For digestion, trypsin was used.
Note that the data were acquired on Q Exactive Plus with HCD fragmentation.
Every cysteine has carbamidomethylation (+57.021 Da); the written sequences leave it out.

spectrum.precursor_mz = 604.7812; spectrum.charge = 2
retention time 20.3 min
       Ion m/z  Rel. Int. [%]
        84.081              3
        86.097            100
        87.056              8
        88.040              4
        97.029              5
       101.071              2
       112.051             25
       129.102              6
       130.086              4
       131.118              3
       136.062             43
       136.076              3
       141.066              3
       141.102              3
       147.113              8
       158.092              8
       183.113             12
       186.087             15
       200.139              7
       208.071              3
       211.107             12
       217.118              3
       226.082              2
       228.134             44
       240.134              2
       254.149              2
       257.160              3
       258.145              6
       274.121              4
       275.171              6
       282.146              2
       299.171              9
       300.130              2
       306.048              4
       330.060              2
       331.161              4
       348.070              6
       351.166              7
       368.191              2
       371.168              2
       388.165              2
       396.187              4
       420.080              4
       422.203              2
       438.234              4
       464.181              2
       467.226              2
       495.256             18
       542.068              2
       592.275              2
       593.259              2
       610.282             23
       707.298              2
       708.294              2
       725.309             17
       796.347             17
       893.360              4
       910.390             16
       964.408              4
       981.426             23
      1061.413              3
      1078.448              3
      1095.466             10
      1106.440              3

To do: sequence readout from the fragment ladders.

The neutral mass is 1207.548 Da for the 2+ precursor at m/z 604.7812.

y series, read from the C-terminus, starting from water plus a proton (19.018):
y1 147.113: +128.095 = K
y2 275.171: +128.058 = Q
y3 438.234: +163.063 = Y
y4 495.256: +57.022 = G
y5 610.282: +115.026 = perhaps D
y6 725.309: +115.027 = D
y7 796.347: +71.038 = A
y8 910.390: +114.043 = N
y9 981.426: +71.036 = A
y10 1095.466: +114.040 = N
Final y -> MH+: 113.09 = L/I

From a start of one proton (1.007), the b ions read from the N-terminal end:
b2 228.134: +227.127 = possibly A + R, or L/I + N, or Q + V
b3 299.171: +71.037 = A

What the steps support is LNANAD[115.026]GYQK; they leave the rest open. L is written for L/I.

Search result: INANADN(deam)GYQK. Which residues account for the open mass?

N(deam) weighs 115.027, for the gap of 115.026.
Total: 1207.547 Da calculated, 1207.548 Da from the precursor.

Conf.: secure
Annotated peaks:
ion	m/z
imm. L/I	86.097
b2	228.134
y5	610.282
y9	981.426
y4	495.256
y7	796.347
y6	725.309
y8	910.390
int NA	186.087
b2-NH3	211.107
y10	1095.466
b3	299.171
y1	147.113
int NA-CO	158.092
imm. N	87.056
a2	200.139
y2	275.171
y2-NH3	258.145
y1-H2O	129.102
y3	438.234
imm. D	88.040
b4-NH3	396.187
y9-NH3	964.408
y1-NH3	130.086
y8-NH3	893.360
y2-H2O	257.160
y10-NH3	1078.448
imm. Y	136.076
imm. K-NH3	84.081
int NANA	371.168
imm. Q	101.071
int NAN	300.130
y6-H2O	707.298
y5-NH3	593.259
b5-NH3	467.226
b3-NH3	282.146